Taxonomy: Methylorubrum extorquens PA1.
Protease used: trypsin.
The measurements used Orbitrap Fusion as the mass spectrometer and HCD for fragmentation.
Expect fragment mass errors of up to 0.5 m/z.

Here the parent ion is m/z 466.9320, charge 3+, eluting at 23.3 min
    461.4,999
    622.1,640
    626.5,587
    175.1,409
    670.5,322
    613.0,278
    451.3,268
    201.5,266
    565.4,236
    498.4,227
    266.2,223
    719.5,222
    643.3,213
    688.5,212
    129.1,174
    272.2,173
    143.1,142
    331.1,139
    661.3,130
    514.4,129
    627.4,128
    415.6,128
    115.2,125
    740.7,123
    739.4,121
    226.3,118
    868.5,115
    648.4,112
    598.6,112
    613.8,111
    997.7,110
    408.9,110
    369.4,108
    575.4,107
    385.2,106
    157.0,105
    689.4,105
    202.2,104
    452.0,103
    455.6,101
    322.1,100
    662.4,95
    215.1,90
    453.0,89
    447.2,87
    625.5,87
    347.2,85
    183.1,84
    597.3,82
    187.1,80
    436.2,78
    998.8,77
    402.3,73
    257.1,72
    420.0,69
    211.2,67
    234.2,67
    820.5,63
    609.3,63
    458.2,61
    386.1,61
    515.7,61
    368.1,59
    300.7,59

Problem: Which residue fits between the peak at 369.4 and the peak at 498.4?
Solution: Delta = 129.0; match: glutamate (E) (residue mass 129.0).

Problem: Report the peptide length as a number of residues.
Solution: 12 residues long.

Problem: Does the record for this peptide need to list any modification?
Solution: No modification to report.

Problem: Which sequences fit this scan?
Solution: RLVEAGLEEARR
How sure: secure, 99%
Next best: -

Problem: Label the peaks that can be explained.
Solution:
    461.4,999 [n/a]
    622.1,640 [y11²⁺]
    626.5,587 [b6]
    175.1,409 [y1]
    670.5,322 [n/a]
    613.0,278 [b11²⁺ or y11-H2O²⁺]
    451.3,268 [y8²⁺]
    201.5,266 [n/a]
    565.4,236 [y10²⁺]
    498.4,227 [b4]
    266.2,223 [y4²⁺]
    719.5,222 [n/a]
    643.3,213 [y5-NH3]
    688.5,212 [n/a]
    129.1,174 [a1]
    272.2,173 [n/a]
    143.1,142 [n/a]
    331.1,139 [y2]
    661.3,130 [n/a]
    514.4,129 [n/a]
    627.4,128 [b6 M+1]
    415.6,128 [y7²⁺]
    115.2,125 [n/a]
    740.7,123 [n/a]
    739.4,121 [b7]
    226.3,118 [n/a]
    868.5,115 [b8]
    648.4,112 [n/a]
    598.6,112 [n/a]
    613.8,111 [n/a]
    997.7,110 [n/a]
    408.9,110 [n/a]
    369.4,108 [b3]
    575.4,107 [n/a]
    385.2,106 [y3-NH3]
    157.0,105 [y1-H2O]
    689.4,105 [n/a]
    202.2,104 [n/a]
    452.0,103 [n/a]
    455.6,101 [n/a]
    322.1,100 [n/a]
    662.4,95 [n/a]
    215.1,90 [n/a]
    453.0,89 [n/a]
    447.2,87 [n/a]
    625.5,87 [n/a]
    347.2,85 [n/a]
    183.1,84 [n/a]
    597.3,82 [n/a]
    187.1,80 [n/a]
    436.2,78 [n/a]
    998.8,77 [n/a]
    402.3,73 [y3]
    257.1,72 [n/a]
    420.0,69 [n/a]
    211.2,67 [n/a]
    234.2,67 [n/a]
    820.5,63 [n/a]
    609.3,63 [b6-NH3]
    458.2,61 [n/a]
    386.1,61 [n/a]
    515.7,61 [y9²⁺]
    368.1,59 [n/a]
    300.7,59 [n/a]

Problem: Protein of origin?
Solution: ATP-dependent zinc metalloprotease FtsH (ftsH, A0A1S1P8X0), residues 555 to 566.

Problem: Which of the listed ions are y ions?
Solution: y1, y2, y3, y4, y7, y8, y9, y10 and y11.